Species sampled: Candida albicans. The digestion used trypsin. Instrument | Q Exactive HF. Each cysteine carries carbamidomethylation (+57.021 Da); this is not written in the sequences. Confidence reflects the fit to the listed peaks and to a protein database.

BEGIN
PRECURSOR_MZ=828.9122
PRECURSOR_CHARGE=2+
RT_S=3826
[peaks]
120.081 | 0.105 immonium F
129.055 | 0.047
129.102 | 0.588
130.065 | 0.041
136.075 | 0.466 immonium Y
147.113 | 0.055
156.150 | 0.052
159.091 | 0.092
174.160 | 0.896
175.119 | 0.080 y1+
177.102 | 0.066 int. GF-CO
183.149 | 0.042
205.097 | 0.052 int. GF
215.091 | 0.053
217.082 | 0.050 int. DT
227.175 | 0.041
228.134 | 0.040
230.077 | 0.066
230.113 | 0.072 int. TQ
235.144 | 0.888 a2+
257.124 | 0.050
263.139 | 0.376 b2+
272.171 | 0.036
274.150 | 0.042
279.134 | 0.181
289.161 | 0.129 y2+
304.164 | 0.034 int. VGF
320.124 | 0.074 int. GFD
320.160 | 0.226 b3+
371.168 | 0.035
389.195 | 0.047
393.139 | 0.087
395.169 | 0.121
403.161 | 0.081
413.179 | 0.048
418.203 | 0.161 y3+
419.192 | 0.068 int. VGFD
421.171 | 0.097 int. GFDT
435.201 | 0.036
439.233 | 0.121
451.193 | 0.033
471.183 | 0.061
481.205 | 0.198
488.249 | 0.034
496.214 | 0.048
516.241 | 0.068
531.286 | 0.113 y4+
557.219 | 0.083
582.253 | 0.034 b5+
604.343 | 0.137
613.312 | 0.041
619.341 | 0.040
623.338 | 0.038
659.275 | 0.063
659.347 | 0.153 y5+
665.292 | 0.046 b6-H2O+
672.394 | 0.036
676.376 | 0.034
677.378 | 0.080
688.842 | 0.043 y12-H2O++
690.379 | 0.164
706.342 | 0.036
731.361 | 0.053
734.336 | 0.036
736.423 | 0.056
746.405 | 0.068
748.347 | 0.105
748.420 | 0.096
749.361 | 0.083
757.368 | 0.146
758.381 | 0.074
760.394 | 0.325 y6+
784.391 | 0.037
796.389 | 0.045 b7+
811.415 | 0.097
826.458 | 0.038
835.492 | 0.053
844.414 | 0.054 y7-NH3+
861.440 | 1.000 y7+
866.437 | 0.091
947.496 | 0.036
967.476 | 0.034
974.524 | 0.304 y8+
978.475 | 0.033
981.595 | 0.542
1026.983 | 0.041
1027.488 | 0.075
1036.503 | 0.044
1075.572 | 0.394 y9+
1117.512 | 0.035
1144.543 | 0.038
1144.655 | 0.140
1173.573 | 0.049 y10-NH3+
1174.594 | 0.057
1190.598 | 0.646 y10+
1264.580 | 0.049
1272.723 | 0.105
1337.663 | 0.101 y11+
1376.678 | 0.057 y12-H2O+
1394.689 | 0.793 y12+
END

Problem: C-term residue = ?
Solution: That is arginine (R).

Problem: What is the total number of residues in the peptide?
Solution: Length: 14 residues.

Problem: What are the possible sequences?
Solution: YVGFDTITTQIENR
Estimated confidence: 99%

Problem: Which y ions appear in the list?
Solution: y1, y2, y3, y4, y5, y6, y7, y8, y9, y10, y11 and y12.

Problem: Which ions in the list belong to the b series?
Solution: b2, b3, b5 and b7.